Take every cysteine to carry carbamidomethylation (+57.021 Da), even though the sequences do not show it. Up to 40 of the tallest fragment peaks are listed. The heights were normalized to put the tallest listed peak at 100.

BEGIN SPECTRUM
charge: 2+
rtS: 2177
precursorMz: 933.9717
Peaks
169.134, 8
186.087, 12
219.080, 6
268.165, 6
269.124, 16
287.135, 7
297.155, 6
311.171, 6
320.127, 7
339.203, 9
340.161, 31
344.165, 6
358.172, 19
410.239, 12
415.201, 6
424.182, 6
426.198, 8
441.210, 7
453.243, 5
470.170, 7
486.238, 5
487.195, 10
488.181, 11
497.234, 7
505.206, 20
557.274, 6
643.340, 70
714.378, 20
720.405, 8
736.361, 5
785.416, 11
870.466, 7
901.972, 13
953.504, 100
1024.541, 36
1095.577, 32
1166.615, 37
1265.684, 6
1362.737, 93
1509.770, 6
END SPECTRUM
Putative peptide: NATAM(ox)PVAAAPAAAPAQEAK - secure, 99%
Modified residues: oxidation on M5
Molecular formula: C79H131N23O27S
Theoretical neutral mass: 1865.9305 Da
Mass error: -0.9 ppm
Backbone bonds with an ion: 12 of 19
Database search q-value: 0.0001
Precursor neutral mass: 1865.929 Da
Residues whose order the peaks leave open: N1-A2, P11-A12, P15-K20
Fragment annotation:
| m/z | ion |
|---|---|
| 953.504 | y10 |
| 1362.737 | y15 |
| 643.340 | y6 |
| 1166.615 | y13 |
| 1024.541 | y11 |
| 1095.577 | y12 |
| 340.161 | b4-H2O |
| 714.378 | y7 |
| 505.206 | b5 |
| 358.172 | b4 |
| 269.124 | b3-H2O |
| 901.972 | precursor-CH4SO++ |
| 186.087 | b2 |
| 410.239 | internal PVAAA |
| 785.416 | y8 |
| 488.181 | b5-NH3 |
| 487.195 | b5-H2O |
| 339.203 | internal PVAA |
| 426.198 | internal PAQE |
| 287.135 | b3 |
| 320.127 | internal TAM(ox) |
| 497.234 | internal PAQEA |
| 441.210 | b5-CH4SO |
| 268.165 | internal PVA |
| 297.155 | internal PAQ |
| 344.165 | internal M(ox)PV |
| 1509.770 | y16 |
| 219.080 | internal AM(ox) |
| 1265.684 | y14 |
| 311.171 | internal AAAP |
| 415.201 | internal AM(ox)PV |

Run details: Sample details: organism: Metallosphaera javensis; material: whole cells; treatment: none (host monoculture). Digestion was done with trypsin. Recorded with HCD fragmentation (instrument: Orbitrap Exploris 480).